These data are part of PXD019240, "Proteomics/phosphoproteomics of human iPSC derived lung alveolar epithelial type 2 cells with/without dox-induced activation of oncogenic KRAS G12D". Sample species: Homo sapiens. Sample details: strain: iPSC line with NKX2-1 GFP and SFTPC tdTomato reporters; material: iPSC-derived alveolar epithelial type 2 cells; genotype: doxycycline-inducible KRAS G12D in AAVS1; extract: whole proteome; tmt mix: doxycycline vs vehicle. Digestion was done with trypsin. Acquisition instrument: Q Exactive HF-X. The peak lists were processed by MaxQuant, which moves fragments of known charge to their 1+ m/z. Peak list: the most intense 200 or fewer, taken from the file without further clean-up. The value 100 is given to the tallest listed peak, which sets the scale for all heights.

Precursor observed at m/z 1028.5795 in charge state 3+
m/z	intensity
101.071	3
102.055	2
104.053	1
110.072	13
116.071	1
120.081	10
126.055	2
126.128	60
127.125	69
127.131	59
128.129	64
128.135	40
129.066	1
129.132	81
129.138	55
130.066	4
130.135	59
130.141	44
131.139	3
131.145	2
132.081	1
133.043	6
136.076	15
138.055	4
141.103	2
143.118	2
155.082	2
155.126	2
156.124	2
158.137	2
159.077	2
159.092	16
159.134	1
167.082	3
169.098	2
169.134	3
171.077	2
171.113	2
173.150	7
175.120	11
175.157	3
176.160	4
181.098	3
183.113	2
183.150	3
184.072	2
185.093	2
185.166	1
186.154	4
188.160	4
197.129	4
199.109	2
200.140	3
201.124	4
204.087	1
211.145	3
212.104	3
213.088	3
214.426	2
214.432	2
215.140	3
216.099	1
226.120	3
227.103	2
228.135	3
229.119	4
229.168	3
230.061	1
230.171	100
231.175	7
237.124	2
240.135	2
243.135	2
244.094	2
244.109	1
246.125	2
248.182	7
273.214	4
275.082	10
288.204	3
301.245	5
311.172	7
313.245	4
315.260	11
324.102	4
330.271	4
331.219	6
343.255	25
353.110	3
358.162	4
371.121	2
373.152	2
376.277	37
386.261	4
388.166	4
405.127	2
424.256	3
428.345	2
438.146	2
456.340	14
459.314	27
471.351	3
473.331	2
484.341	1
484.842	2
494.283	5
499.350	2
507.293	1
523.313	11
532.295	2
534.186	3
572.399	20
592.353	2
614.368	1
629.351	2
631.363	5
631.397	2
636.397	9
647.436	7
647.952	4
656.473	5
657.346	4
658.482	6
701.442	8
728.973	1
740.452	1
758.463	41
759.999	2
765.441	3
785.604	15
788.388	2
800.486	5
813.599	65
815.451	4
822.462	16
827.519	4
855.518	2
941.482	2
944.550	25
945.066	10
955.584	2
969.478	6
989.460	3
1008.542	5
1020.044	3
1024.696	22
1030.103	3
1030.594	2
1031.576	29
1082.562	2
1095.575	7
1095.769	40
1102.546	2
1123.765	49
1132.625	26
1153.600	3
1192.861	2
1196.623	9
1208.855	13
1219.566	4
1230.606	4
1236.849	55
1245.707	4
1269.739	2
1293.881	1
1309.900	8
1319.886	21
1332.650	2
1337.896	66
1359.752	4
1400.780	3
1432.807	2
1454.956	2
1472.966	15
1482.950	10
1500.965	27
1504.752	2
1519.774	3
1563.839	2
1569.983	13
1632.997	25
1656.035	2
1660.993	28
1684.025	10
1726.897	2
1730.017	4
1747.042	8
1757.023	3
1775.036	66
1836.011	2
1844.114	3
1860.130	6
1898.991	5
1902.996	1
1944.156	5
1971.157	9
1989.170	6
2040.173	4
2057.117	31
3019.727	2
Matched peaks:
mz,ion
376.277,y1
523.313,y2
636.397,y3
765.441,y4
822.462,y5
1008.542,y6
1095.575,y7
1196.623,y8
343.255,b1
456.340,b2
813.599,b3
484.341,b5 2+
1024.696,b6
1123.765,b7
1236.849,b8
1337.896,b9
1500.965,b10
1660.993,b11
1775.036,b12
1989.170,b14
459.314,y2-CH4SO
572.399,y3-CH4SO
701.442,y4-CH4SO
758.463,y5-CH4SO
944.550,y6-CH4SO
1031.576,y7-CH4SO
1132.625,y8-CH4SO
1245.707,y9-CH4SO
1359.752,y10-CH4SO
1519.774,y11-CH4SO
1319.886,b9-H2O
1482.950,b10-H2O
1757.023,b12-H2O
1971.157,b14-H2O
315.260,a1
428.345,a2
785.604,a3
1095.769,a7
1208.855,a8
1309.900,a9
1472.966,a10
1632.997,a11
1747.042,a12
155.082,internal PG
197.129,internal LT-H2O
200.140,internal NL-CO
212.104,internal PGG
215.140,internal LT
228.135,internal NL
243.135,internal EL
244.109,internal WG
275.082,internal C(+57.02)N
311.172,internal PGGV
324.102,internal YC(+57.02)
373.152,internal WGE
388.166,internal C(+57.02)NL
424.256,internal PGGVL
438.146,internal YC(+57.02)N
471.351,internal LK(+229.16)
102.055,immonium E
104.053,immonium M
133.043,immonium C(cam)
136.076,immonium Y
159.092,immonium W
230.171,intact tag
126.128,tag reporter
127.125,tag reporter
127.131,tag reporter
128.129,tag reporter
128.135,tag reporter
129.132,tag reporter
129.138,tag reporter
130.135,tag reporter
130.141,tag reporter
131.139,tag reporter
131.145,tag reporter
231.175,intact tag 13C
Call: (+229.16)-LLK(+229.16)PGGVLTYC(+57.02)NLTSWGELM(+15.99)K(+229.16)
Reliability: confident
Elemental formula: C132[13C]12H234N29[15N]3O37S2; Precursor mass error: -0.0 ppm; Intensity explained: 79%; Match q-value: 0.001; Source protein: Guanidinoacetate N-methyltransferase (GAMT, Q14353); Precursor neutral mass: 3082.717 Da